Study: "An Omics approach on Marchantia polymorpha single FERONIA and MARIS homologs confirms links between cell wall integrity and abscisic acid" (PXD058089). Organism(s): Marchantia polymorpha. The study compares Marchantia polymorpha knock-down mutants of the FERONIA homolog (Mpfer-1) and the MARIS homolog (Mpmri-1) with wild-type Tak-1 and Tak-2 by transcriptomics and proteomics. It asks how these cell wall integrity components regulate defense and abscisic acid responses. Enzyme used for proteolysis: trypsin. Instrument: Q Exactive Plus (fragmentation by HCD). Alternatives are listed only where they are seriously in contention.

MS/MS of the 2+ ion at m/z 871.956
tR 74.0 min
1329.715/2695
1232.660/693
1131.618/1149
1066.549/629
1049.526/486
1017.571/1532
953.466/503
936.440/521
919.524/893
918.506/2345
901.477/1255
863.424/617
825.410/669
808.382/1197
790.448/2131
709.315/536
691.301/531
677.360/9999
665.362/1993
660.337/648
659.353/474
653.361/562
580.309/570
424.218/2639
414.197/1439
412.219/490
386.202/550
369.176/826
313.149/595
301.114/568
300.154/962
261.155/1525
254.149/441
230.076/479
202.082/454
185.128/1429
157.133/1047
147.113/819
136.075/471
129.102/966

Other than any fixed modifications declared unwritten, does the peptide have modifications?
No modifications to list.

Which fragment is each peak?
mz,ion
677.36,y6
1329.72,y12
424.22,y3
918.51,y8
790.45,y7
665.36,y12^2+
1017.57,y9
261.16,y2
414.20,b4
185.13,b2
901.48,y8-17
808.38,b8-17
1131.62,y10
157.13,a2
129.10,y1-18
300.15,b3
147.11,y1
1232.66,y11
825.41,b8
660.34,y6-17
1066.55,b10
313.15,int(NPT)
580.31,y5
301.11,int(ADN)
653.36,int(PTNVQL)
386.20,a4
709.32,b7-17
936.44,b9-17
953.47,b9
412.22,int(PTNV)
1049.53,b10-17
230.08,int(DN)
136.08,imm. Y
202.08,int(DN-28)
254.15,int(PGV)

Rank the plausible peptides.
IADNPTNVQLPGVYNK, 99%

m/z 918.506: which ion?
The peak at m/z 918.506 is assigned to y8, which represents the last 8 residues (QLPGVYNK), charge 1+.

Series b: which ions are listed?
b2, b3, b4, b8, b9 and b10.

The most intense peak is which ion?
That's y6 at m/z 677.360, in other words the last 6 residues (PGVYNK), charge 1+.